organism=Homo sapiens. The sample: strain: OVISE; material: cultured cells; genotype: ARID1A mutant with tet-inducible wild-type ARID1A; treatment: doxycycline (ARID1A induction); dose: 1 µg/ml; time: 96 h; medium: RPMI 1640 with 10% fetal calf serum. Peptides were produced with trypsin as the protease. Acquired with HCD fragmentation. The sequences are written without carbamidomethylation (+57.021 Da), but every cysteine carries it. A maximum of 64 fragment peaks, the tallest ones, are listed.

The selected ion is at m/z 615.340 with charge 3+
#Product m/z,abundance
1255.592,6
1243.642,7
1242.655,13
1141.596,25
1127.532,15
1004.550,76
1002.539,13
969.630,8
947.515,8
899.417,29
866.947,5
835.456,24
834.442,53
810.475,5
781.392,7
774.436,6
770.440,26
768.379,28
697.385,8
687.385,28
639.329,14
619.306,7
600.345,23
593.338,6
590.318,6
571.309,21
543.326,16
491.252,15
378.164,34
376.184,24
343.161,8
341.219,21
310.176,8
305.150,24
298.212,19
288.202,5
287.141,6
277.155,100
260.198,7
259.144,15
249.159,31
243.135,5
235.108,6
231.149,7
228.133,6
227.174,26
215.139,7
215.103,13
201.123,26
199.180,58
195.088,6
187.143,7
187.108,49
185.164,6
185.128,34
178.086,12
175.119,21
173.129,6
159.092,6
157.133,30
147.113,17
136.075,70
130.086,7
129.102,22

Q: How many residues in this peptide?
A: Peptide length = 17 residues.

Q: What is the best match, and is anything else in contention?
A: (+42.01)-VYAILTHGIFSGPAISR, probability 99%

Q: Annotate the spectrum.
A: 136.075 -> Imm-Y, 157.133 -> int(AI-CO), 173.129 -> int(IS-CO), 175.119 -> y1, 185.128 -> int(AI), 187.143 -> int(LT-CO), 195.088 -> int(HG), 199.180 -> int(IL-CO), 201.123 -> int(IS), 215.139 -> int(LT), 227.174 -> int(IL), 235.108 -> int(YA), 277.155 -> a2, 287.141 -> b2-H2O, 298.212 -> int(AIL), 305.150 -> b2, 376.184 -> b3, 543.326 -> y5, 571.309 -> y11++, 600.345 -> y6, 687.385 -> y7, 770.440 -> y15++, 834.442 -> y8, 835.456 -> b16++, 947.515 -> y9, 1004.550 -> y10, 1141.596 -> y11, 1242.655 -> y12

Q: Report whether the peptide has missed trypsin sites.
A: No site was missed.

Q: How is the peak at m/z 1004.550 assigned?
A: The annotation at m/z 1004.550 is y10, which stands for the last 10 residues (GIFSGPAISR), charge 1+.

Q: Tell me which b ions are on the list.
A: b2, b3 and b16.